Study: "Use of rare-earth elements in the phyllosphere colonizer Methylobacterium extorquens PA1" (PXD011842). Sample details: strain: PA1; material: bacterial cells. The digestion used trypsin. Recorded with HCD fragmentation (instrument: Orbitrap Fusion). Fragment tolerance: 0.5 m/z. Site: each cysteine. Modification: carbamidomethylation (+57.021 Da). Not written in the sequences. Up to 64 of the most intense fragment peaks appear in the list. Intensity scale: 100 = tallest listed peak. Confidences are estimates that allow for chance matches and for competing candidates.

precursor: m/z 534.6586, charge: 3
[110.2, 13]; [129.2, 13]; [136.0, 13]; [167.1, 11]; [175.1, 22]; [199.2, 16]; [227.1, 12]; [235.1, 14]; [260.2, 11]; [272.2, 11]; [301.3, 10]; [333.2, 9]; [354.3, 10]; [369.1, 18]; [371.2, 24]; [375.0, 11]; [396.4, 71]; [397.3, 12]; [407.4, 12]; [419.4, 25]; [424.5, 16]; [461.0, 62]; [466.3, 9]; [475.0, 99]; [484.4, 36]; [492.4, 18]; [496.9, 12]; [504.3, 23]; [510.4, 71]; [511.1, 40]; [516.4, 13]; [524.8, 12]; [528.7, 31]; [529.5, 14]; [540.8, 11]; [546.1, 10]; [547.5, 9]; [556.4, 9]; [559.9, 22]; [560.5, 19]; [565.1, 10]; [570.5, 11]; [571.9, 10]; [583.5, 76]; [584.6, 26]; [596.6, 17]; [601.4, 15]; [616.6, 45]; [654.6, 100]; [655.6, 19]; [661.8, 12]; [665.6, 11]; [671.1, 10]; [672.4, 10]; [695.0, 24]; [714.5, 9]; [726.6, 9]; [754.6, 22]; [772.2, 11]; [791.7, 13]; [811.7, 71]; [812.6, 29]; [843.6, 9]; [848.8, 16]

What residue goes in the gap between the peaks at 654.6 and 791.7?
The residue matching the gap of 137.1 is histidine (H), residue mass 137.1.

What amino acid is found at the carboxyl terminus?
R (arginine).

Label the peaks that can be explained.
175.1 → y1+
484.4 → y4+
583.5 → y5+
654.6 → y6+
791.7 → y7+
396.4 → y7++
596.6 → b6+
754.6 → b8+
811.7 → b9+
475.0 → b10++
510.4 → b11++
559.9 → b12++
616.6 → b13++
714.5 → b15++ or y15-H2O++
528.7 → p-H2O+++
110.2 → imm. H
584.6 → y5+ 13C
655.6 → y6+ 13C
812.6 → b9+ 13C

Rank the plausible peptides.
RLALAASAGHAVLPVR
Conf.: 99%

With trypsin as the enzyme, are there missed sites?
1, namely after R1.

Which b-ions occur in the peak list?
b6, b8, b9, b10, b11, b12 and b13.

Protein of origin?
Molybdopterin molybdenumtransferase (KEC54_26730, A0AAX3WIS7), residues 157 to 172; number of other genes with the same peptide: 1.